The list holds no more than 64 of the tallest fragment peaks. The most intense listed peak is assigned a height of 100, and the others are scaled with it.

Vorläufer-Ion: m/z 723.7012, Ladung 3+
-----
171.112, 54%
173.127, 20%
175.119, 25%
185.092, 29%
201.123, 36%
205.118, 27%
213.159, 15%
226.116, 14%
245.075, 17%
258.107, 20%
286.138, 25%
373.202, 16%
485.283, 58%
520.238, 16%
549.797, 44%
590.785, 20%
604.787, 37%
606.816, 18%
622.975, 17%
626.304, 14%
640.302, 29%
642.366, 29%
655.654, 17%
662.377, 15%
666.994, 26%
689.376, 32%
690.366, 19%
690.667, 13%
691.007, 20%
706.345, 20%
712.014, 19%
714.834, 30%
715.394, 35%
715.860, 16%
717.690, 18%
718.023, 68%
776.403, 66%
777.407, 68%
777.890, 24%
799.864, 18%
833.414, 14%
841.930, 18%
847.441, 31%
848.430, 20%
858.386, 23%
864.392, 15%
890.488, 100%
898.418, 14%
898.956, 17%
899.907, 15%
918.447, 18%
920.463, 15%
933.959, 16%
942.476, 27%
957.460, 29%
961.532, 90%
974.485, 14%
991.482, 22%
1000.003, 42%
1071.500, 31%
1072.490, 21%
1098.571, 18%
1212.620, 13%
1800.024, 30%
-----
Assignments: 205.118 y2+, 662.377 y6+, 777.407 y7+, 890.488 y8+, 961.532 y9+, 1098.571 y10+, 549.797 y10++, 1212.620 y11+, 606.816 y11++, 777.890 y14++, 841.930 y15++, 898.956 y16++, 942.476 y17++, 1000.003 y18++, 666.994 y18+++, 171.112 b2+, 286.138 b3+, 858.386 b8+, 957.460 b9+, 1071.500 b10+, 604.787 b11++, 640.302 b12++, 833.414 y15-NH3++, 933.959 y17-NH3++, 991.482 y18-NH3++, 974.485 b18-NH3++, 717.690 prec-H2O+++, 718.023 prec-NH3+++, 173.127 internal VT-CO, 201.123 internal VT
Best hit: GLDSNKNEVNHAIDRVTTSV (confident, 99%)
Mods: none | Formula: C89H149N29O34 | Calculated mass: 2168.0822 Da | Bond coverage: 13 of 19 | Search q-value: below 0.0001 | Source protein: Leucine-rich repeat-containing protein 1 (LRRC1, Q9BTT6)

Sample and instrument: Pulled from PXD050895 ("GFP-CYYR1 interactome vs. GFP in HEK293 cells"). Sample organism: Homo sapiens. Sample conditions: strain: HEK293; material: cell lysate; extract: GFP-Trap affinity pull-down. Digestion protease: trypsin. MS/MS on Q Exactive HF-X, fragmentation by HCD.